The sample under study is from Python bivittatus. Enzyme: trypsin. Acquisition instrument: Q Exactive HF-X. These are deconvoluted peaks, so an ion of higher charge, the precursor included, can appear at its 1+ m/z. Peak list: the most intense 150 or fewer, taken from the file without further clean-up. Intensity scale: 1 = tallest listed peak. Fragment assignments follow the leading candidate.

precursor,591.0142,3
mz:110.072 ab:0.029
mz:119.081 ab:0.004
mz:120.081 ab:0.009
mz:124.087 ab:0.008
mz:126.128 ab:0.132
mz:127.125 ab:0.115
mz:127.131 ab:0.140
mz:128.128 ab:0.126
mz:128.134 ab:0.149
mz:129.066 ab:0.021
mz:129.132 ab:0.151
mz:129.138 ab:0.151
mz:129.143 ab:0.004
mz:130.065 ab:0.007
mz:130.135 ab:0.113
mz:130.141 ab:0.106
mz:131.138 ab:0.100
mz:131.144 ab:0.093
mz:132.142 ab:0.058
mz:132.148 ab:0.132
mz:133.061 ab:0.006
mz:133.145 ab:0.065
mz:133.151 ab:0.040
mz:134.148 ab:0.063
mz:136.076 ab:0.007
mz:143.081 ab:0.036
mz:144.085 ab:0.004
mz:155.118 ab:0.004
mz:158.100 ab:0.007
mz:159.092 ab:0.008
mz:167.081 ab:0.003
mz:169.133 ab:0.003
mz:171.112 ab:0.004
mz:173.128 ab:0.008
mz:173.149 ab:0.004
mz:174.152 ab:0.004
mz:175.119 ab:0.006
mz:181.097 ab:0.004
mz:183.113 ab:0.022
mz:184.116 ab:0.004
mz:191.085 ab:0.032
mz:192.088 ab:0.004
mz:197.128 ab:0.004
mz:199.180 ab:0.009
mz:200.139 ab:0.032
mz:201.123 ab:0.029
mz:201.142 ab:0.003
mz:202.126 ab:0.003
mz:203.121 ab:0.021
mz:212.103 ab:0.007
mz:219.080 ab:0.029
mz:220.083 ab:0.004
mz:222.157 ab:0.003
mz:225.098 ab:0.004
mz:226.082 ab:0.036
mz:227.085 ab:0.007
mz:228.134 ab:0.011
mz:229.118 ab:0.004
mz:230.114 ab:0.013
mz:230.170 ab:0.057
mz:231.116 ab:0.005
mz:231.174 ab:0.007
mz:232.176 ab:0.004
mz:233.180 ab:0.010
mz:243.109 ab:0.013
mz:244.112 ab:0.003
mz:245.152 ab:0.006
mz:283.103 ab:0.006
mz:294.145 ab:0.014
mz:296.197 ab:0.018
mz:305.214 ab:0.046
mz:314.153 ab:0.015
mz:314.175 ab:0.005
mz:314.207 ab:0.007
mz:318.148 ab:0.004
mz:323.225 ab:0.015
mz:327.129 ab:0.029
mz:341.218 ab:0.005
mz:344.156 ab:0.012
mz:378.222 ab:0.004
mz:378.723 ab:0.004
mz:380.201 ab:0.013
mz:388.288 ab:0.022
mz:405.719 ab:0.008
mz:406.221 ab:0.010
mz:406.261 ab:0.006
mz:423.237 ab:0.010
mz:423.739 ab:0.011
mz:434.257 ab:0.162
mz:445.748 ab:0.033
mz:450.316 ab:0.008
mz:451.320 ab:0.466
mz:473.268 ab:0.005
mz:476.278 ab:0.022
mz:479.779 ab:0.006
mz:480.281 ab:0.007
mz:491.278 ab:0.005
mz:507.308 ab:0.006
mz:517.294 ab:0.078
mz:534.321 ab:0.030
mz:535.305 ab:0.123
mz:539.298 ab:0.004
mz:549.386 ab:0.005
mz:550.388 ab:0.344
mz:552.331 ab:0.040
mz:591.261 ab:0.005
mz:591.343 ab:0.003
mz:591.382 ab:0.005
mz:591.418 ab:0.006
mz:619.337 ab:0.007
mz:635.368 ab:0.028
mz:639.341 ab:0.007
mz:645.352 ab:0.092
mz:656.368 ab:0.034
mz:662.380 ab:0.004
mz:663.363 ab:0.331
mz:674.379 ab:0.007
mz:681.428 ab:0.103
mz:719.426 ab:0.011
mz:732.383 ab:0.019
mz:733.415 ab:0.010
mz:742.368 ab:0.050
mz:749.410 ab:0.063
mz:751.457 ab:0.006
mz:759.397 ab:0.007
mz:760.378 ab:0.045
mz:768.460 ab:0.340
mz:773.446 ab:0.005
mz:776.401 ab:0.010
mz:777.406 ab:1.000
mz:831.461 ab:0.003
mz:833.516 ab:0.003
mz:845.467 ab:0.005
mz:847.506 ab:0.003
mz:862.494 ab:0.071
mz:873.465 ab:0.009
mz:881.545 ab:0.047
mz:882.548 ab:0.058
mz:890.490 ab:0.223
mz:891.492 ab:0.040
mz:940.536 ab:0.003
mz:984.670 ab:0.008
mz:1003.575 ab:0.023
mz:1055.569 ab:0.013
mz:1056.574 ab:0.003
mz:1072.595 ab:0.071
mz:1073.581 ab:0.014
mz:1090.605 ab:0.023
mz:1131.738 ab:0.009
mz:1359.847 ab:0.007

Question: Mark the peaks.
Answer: 126.13 -> reporter; 127.13 -> reporter; 127.13 -> reporter; 128.13 -> reporter; 128.13 -> reporter; 129.13 -> reporter; 129.14 -> reporter; 129.14 -> reporter; 130.14 -> reporter; 130.14 -> reporter; 131.14 -> reporter; 131.14 -> reporter; 132.14 -> reporter; 132.15 -> reporter; 133.15 -> reporter; 133.15 -> reporter; 134.15 -> reporter; 173.13 -> int. IS-CO; 183.11 -> int. IS-H2O; 184.12 -> int. IS-H2O isotope; 191.09 -> int. SM-CO; 192.09 -> int. SM-CO isotope; 200.14 -> int. NI-CO; 201.12 -> int. IS; 201.14 -> int. NI-CO isotope; 202.13 -> int. IS isotope; 203.12 -> int. MV-CO; 212.10 -> int. TQ-H2O; 219.08 -> int. SM; 220.08 -> int. SM isotope; 228.13 -> int. NI; 230.11 -> int. TQ; 231.12 -> int. MV; 243.11 -> int. QN; 244.11 -> int. QN isotope; 296.20 -> int. IIS-H2O; 305.21 -> intact tag; 314.21 -> int. IIS; 318.15 -> int. SMV; 341.22 -> y3^2; 344.16 -> int. TQN; 406.26 -> a1; 434.26 -> b1; 451.32 -> y1; 507.31 -> a2; 517.29 -> b2-H2O; 535.31 -> b2; 550.39 -> y2; 635.37 -> a3; 645.35 -> b3-H2O; 663.36 -> b3; 681.43 -> y3; 749.41 -> a4; 759.40 -> b4-H2O; 760.38 -> b4-NH3; 768.46 -> y4; 777.41 -> b4; 862.49 -> a5; 873.47 -> b5-NH3; 881.55 -> y5; 890.49 -> b5; 891.49 -> b5 isotope; 1003.58 -> b6; 1072.60 -> b7-H2O; 1073.58 -> b7-NH3; 1090.61 -> b7

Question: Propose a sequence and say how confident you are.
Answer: (tmtpro)-ETQNIISMVK(tmtpro)
Reliability: near certain

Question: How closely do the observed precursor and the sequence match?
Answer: +0.1 ppm, based on a calculated m/z of 591.0142.

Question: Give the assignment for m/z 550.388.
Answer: The ion observed at m/z 550.388 is y2. It represents the last 2 residues (VK), charge 1+.

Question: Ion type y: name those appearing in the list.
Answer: y1, y2, y3, y4 and y5.